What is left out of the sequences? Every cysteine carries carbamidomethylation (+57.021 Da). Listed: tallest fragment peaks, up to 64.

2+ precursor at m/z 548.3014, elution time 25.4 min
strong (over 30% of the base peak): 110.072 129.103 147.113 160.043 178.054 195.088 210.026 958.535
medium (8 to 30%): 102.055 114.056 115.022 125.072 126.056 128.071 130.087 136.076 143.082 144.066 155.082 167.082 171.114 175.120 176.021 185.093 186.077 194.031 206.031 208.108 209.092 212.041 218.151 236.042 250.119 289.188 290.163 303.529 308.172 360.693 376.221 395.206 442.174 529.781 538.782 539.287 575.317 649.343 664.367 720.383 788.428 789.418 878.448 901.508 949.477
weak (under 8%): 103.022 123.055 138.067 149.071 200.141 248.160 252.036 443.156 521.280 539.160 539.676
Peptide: HGINVQASAAK
Probability correct: 0.99
Modifications: none | Calculated mass: 1094.5833 Da | Explained intensity: 42% | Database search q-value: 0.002 | Protein match: Argininosuccinate synthase (argG, A0ABT6TX54) | Location: 167-177 | Neutral mass: 1094.588 Da | Order not fixed by the main ion series: N4-V5
Annotation:
H immonium 110.072
y1-H2O 129.103
y1-NH3 130.087
y1 147.113
b2 195.088
y2-H2O 200.141
y2 218.151
y3 289.188
b3-H2O 290.163
b3 308.172
b7 2+ 360.693
y4 376.221
b8-H2O 2+ 395.206
b5 521.280
y6 575.317
b6 649.343
b7 720.383
y8 788.428
b9 878.448
y9 901.508
b10 949.477
y10 958.535

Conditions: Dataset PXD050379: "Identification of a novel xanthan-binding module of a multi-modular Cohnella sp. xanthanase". Species of origin: Cohnella sp. Recorded for this sample: strain: 56 VKM B-36720; genome: JAZDQE000000000; material: culture supernatant (secretome); extract: in-gel tryptic digest. Peptides were generated by digestion with trypsin. Instrument: Q Exactive HF (fragmentation by HCD).